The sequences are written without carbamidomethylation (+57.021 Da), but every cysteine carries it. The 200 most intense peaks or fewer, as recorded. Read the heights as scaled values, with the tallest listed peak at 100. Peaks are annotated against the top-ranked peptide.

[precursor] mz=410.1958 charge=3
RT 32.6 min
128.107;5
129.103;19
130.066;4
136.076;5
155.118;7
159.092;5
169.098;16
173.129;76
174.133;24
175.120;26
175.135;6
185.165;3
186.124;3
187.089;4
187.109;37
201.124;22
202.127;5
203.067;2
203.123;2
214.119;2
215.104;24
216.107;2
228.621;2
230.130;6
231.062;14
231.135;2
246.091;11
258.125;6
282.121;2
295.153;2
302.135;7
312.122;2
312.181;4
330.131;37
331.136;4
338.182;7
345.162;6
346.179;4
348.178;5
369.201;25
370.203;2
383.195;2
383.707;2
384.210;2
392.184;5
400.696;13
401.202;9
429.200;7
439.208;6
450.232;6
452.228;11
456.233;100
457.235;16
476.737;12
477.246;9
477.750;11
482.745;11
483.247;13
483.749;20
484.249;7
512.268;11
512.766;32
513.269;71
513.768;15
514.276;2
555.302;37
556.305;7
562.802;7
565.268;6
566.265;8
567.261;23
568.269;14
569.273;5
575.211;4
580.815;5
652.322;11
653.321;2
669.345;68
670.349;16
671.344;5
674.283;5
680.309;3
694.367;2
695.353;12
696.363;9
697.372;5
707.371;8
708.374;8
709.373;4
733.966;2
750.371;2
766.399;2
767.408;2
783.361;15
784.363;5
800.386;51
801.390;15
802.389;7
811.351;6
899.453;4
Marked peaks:
* 175.120 = y1 +R
* 312.181 = y2 +H
* 369.201 = y3 +G
* 456.233 = y4 +S
* 228.621 = y4++
* 555.302 = y5 +V
* 669.345 = y6 +N
* 800.386 = y7 +M
* 400.696 = y7++
* 899.453 = y8 +V
* 450.232 = y8++
* 215.104 = b2 +VD
* 330.131 = b3 +D
* 429.200 = b4 +V
* 674.283 = b6 +MN
* 295.153 = y2-NH3
* 439.208 = y4-NH3
* 652.322 = y6-NH3
* 783.361 = y7-NH3
* 392.184 = y7-NH3++
* 312.122 = b3-H2O
* 187.109 = a2
* 302.135 = a3
* 401.202 = a4
* 186.124 = NV-CO internal
* 203.067 = DD-CO internal
* 214.119 = NV internal
* 231.062 = DD internal
* 246.091 = MN internal
* 282.121 = SGH internal
* 345.162 = VMN internal
* 216.107 = b2 iso1
* 331.136 = b3 iso1
* 370.203 = y3 iso1
* 457.235 = y4 iso1
* 556.305 = y5 iso1
* 653.321 = y6-NH3 iso1
* 670.349 = y6 iso1
* 784.363 = y7-NH3 iso1
* 801.390 = y7 iso1
* 802.389 = y7 iso2
Top hit: VDDVMNVSGHR 99%
Modified residues: none | Error: -0.9 ppm | Share of listed intensity explained: 50% | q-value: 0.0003 | Measured neutral mass: 1227.566 Da | Order not fixed by the main ion series: V1-D2

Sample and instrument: The sample was digested using trypsin. Acquired on Q Exactive with HCD.